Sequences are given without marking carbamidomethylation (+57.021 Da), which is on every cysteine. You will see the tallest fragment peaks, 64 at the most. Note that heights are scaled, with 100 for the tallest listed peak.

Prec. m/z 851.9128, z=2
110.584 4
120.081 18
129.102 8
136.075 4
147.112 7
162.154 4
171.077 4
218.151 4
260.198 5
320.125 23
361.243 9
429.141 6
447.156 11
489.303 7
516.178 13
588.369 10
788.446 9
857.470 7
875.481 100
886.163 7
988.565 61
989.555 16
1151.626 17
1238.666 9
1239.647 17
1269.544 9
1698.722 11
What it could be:
* ESTM[+15.9949]SYISEAVQTLK 99%
Mods: oxidation on M4
Calculated monoisotopic mass: 1701.8131 Da
Cleavages seen: 10 of 14
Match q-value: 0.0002
Measured neutral mass: 1701.811 Da
Residues the ladder does not order: E1-M4, E9-A10
Ions assigned: {"y1-H2O+": 129.102, "Y immonium": 136.075, "y1+": 147.112, "y2+": 260.198, "y3+": 361.243, "b4-H2O+": 447.156, "y4+": 489.303, "y5+": 588.369, "y7+": 788.446, "y8-H2O+": 857.470, "y8+": 875.481, "y9+": 988.565, "y10+": 1151.626, "y11+": 1238.666}

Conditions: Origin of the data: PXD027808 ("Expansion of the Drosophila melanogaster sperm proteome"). The sample originates from Drosophila melanogaster. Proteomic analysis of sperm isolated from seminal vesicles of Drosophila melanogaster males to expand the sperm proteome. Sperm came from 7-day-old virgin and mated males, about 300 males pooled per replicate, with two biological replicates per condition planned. Digested with trypsin. Spectra were acquired on Q Exactive.